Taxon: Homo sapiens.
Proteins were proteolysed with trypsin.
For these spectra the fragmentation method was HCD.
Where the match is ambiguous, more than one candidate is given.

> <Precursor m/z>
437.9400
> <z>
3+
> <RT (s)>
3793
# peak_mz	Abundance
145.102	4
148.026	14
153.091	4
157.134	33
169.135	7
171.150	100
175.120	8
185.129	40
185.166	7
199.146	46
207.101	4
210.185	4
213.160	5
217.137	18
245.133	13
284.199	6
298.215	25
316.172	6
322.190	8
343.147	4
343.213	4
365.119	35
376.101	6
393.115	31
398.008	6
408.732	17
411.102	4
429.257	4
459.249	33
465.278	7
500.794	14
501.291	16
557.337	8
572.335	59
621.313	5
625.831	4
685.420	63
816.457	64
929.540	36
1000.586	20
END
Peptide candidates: {"VVLALMLLHFR": "99%"}
Theoretical neutral mass: 1310.7897 Da; Precursor error: +6.5 ppm; Explained intensity: 83%; Organism: Homo sapiens; Measured neutral mass: 1310.798 Da
Peak annotations: LA-CO internal = 157.13, a2 = 171.15, y1 = 175.12, LA internal = 185.13, VL-CO internal = 185.17, b2 = 199.15, VL internal = 213.16, LM-CO internal = 217.14, LM internal = 245.13, VLA internal = 284.20, LAL internal = 298.22, ALM internal = 316.17, y2 = 322.19, y5(2+) = 343.21, y6(2+) = 408.73, LALM internal = 429.26, y3 = 459.25, y7(2+) = 465.28, y8(2+) = 500.79, y8(2+) isotope = 501.29, y9(2+) = 557.34, y4 = 572.34, y5 = 685.42, y6 = 816.46, y7 = 929.54, y8 = 1000.59